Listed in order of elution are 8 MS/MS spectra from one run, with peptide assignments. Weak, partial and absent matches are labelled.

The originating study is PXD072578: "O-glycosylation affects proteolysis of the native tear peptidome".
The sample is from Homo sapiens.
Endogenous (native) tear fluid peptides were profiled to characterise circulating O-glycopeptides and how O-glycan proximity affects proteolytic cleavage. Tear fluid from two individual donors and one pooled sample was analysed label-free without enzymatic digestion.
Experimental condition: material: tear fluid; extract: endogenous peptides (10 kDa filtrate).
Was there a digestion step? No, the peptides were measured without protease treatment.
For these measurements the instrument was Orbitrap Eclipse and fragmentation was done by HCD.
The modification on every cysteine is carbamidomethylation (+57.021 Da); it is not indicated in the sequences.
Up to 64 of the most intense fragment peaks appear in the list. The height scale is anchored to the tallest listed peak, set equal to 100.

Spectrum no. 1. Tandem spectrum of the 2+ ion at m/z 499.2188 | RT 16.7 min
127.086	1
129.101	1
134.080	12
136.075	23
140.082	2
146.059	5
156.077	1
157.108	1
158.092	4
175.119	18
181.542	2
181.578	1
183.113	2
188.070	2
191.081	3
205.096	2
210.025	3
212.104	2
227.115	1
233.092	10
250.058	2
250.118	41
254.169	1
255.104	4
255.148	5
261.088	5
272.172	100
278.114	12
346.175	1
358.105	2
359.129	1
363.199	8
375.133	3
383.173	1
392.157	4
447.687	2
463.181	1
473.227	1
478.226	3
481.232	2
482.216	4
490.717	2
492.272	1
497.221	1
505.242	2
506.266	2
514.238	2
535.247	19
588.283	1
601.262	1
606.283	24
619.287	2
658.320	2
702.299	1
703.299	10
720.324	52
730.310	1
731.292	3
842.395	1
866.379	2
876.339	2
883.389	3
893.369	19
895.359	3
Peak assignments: {"363.199": "y3 +RST", "478.226": "y4 +D", "535.247": "y5 +G", "606.283": "y6 +A", "720.324": "y7 +N", "883.389": "y8 +Y", "278.114": "b2 +NY", "392.157": "b3 +N", "346.175": "y3-17", "703.299": "y7-17", "261.088": "b2-17", "375.133": "b3-17", "250.118": "a2", "136.075": "Imm-Y"}
Ranking: {"NYNAGDRST": "98%"}
Mods: none; Bond coverage: 6 of 8; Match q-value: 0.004; Organism: Homo sapiens; Observed mass: 996.423 Da

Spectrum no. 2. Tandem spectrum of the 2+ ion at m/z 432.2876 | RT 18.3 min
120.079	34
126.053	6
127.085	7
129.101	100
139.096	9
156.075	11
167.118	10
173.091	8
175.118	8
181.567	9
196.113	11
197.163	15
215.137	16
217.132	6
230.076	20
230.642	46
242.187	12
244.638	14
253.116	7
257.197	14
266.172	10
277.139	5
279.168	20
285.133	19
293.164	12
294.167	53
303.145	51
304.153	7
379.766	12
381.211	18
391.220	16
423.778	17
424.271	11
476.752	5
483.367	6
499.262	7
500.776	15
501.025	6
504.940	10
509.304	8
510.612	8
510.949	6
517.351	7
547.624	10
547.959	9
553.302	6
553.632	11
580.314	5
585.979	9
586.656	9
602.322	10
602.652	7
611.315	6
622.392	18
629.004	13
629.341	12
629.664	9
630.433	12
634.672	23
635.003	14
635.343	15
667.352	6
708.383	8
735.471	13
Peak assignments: {"253.116": "y2 +FS", "381.211": "y3 +K", "509.304": "y4 +K", "622.392": "y5 +L", "735.471": "y6 +L", "242.187": "b2 +KL", "483.367": "b4 +LK", "379.766": "b6^2+ +KF", "423.778": "precursor-17^2+", "120.079": "Imm-F"}
Ranking: {"KLLKKFS": "90%"}
Mods: none; Bond coverage: 6 of 6; Observed mass: 862.561 Da

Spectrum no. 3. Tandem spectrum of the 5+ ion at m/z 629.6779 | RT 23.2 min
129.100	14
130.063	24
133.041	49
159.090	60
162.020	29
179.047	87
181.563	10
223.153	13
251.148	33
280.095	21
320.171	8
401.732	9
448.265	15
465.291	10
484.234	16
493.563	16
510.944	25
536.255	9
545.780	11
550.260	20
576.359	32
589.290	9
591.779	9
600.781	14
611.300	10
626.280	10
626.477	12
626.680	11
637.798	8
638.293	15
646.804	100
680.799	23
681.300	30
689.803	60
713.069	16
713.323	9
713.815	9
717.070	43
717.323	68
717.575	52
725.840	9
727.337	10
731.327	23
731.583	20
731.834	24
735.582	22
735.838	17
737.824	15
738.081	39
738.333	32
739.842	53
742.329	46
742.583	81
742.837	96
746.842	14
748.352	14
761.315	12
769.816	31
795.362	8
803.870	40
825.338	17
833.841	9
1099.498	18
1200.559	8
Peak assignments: {"179.047": "y1 +C", "280.095": "y2 +T", "689.803": "y11^2+", "769.816": "y12^2+ +C", "833.841": "y13^2+ +Q", "320.171": "b2 +RY", "448.265": "b3 +K", "576.359": "b4 +K", "401.732": "b6^2+ +PE", "545.780": "b8^2+ +CQ", "589.290": "b9^2+ +S", "646.804": "b10^2+ +D", "739.842": "b11^2+ +W", "493.563": "b11^3+", "803.870": "b12^2+ +Q", "536.255": "b12^3+", "680.799": "y11-18^2+", "825.338": "y13-17^2+", "637.798": "b10-18^2+", "638.293": "b10-17^2+", "731.327": "b11-17^2+", "795.362": "b12-17^2+", "133.041": "Imm-C(cam)", "159.090": "Imm-W", "681.300": "y11-18^2+ M+1", "731.834": "b11-17^2+ M+1"}
Ranking: {"RYKKPECQSDWQCPGKKRCCPDTC": "99%"}
Mods: only the fixed ones; Bond coverage: 12 of 23; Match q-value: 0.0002; Organism: Homo sapiens; Observed mass: 3143.353 Da

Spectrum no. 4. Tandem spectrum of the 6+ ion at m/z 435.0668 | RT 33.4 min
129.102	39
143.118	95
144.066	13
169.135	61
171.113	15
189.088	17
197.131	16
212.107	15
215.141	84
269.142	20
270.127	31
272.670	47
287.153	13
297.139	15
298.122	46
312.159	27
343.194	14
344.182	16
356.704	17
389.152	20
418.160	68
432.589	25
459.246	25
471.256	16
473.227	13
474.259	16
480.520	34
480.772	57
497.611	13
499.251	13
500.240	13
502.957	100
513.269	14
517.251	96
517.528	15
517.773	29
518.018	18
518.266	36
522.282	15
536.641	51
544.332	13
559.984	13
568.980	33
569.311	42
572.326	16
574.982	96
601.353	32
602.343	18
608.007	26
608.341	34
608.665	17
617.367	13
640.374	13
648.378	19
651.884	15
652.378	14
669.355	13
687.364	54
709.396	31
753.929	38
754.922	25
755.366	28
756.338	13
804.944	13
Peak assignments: {"215.141": "y2 +PV", "648.378": "y11^2+", "432.589": "y11^3+", "753.929": "y13^2+ +PN", "502.957": "y13^3+", "536.641": "y14^3+ +T", "574.982": "y15^3+ +D", "608.007": "y16^3+ +V", "171.113": "b2 +GI", "459.246": "b4 +KC", "572.326": "b5 +L", "687.364": "b6 +D", "344.182": "b6^2+", "197.131": "y2-18", "669.355": "b6-18", "143.118": "a2", "544.332": "a5", "312.159": "internal DPV", "389.152": "internal CLD", "517.251": "internal KCLD", "608.341": "y16^3+ M+1"}
Ranking: {"GIKCLDPVDTPNPTRRKPGKCPV": "90%"}
Mods: only the fixed ones; Bond coverage: 10 of 22; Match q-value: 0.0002; Organism: Homo sapiens; Observed mass: 2604.357 Da

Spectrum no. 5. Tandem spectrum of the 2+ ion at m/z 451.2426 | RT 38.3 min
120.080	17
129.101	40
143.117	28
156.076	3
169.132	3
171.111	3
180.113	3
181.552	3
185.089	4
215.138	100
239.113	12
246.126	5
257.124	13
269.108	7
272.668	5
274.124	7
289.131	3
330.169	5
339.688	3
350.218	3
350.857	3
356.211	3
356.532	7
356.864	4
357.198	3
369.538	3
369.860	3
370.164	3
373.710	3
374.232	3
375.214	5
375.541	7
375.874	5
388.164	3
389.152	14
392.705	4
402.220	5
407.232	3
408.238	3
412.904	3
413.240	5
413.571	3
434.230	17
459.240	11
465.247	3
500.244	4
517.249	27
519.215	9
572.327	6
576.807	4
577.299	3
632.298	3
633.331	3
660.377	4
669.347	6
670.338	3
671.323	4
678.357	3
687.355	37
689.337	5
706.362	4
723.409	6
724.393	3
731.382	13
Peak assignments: {"215.138": "y2 +PV", "330.169": "y3 +D", "731.382": "y6 +KCL", "171.111": "b2 +GI", "459.240": "b4 +KC", "572.327": "b5 +L", "687.355": "b6 +D", "392.705": "b7^2+ +P", "669.347": "b6-18", "670.338": "b6-17", "143.117": "a2", "389.152": "internal CLD", "402.220": "internal IKC", "517.249": "internal KCLD"}
Ranking: {"GIKCLDPV": "80%"}
Observed mass: 900.471 Da

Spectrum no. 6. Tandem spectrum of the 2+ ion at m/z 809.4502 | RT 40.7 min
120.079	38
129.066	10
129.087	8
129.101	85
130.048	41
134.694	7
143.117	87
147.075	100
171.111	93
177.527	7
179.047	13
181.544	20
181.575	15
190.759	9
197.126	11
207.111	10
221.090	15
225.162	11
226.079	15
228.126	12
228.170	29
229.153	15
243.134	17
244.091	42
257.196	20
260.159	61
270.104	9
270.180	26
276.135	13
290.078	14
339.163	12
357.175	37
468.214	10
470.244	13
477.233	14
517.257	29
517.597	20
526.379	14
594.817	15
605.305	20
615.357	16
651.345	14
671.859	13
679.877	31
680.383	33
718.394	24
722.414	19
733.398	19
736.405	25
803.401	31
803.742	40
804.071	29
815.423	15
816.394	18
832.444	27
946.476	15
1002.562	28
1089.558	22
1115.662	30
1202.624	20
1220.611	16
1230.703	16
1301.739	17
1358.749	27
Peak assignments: {"147.075": "y1 +Q", "260.159": "y2 +L", "1220.611": "y11", "171.111": "b2 +AV", "270.180": "b3 +V", "526.379": "b5 +KK", "1002.562": "b10", "1115.662": "b11 +L", "615.357": "b12^2+ +N", "1358.749": "b13 +E", "679.877": "b13^2+", "736.405": "b14^2+ +L", "129.066": "y1-18", "130.048": "y1-17", "243.134": "y2-17", "1202.624": "y11-18", "143.117": "a2", "226.079": "internal NE-18", "228.170": "internal VK", "244.091": "internal NE", "257.196": "internal KK", "276.135": "internal FQ", "339.163": "internal LNE-18", "357.175": "internal LNE", "120.079": "Imm-F", "680.383": "b13^2+ M+1"}
Ranking: {"AVVKKGGSFQLNELQ": "98%"}
Mods: none; Bond coverage: 9 of 14; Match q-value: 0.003; Organism: Homo sapiens; Observed mass: 1616.886 Da

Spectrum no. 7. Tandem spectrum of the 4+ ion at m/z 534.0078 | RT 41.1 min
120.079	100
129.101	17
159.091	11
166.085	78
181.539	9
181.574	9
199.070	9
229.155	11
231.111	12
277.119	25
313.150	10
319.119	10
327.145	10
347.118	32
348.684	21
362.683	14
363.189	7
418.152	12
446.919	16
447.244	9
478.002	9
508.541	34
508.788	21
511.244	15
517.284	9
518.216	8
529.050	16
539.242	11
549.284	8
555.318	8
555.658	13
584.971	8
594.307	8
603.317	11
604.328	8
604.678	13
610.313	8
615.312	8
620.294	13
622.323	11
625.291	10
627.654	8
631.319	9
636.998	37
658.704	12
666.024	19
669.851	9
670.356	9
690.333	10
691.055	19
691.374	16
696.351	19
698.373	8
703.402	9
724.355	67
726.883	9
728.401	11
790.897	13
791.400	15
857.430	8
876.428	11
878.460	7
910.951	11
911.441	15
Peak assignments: {"166.085": "y1 +F", "511.244": "b5", "625.291": "b7 +GG", "313.150": "b7^2+", "724.355": "b8 +V", "362.683": "b8^2+", "669.851": "b14^2+", "790.897": "b16^2+ +IE", "876.428": "b18^2+ +NG", "277.119": "y2-18", "910.951": "b19-18^2+", "911.441": "b19-17^2+", "120.079": "Imm-F", "670.356": "b14^2+ M+1", "791.400": "b16^2+ M+1"}
Ranking: {"GKGMHGGVPGGKQFIENGSEF": "90%"}
Mods: none; Bond coverage: 7 of 20; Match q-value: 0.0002; Organism: Homo sapiens; Observed mass: 2132.002 Da

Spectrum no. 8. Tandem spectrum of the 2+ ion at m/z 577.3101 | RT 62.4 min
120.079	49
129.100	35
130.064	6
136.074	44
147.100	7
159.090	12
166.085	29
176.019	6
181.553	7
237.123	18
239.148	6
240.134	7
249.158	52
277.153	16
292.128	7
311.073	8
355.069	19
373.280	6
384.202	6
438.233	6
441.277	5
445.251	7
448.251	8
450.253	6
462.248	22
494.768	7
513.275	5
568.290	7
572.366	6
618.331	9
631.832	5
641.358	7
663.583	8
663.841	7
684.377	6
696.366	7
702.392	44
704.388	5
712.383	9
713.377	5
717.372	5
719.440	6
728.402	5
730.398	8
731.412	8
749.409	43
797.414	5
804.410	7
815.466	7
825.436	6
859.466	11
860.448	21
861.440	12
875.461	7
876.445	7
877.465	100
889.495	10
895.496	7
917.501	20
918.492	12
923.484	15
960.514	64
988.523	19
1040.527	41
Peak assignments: {"166.085": "y1 +F", "237.123": "y2 +A", "749.409": "y6", "877.465": "y7 +Q", "1040.527": "y8 +Y", "277.153": "b2 +IY", "618.331": "b5 +QGR", "731.412": "b6 +L", "917.501": "b7 +W", "988.523": "b8 +A", "494.768": "b8^2+", "860.448": "y7-17", "450.253": "b7-18^2+", "249.158": "a2", "889.495": "a7", "292.128": "internal YQ", "120.079": "Imm-F", "136.074": "Imm-Y", "159.090": "Imm-W"}
Ranking: {"IYQGRLWAF": "99%"}
Mods: none; Bond coverage: 7 of 8; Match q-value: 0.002; Observed mass: 1152.606 Da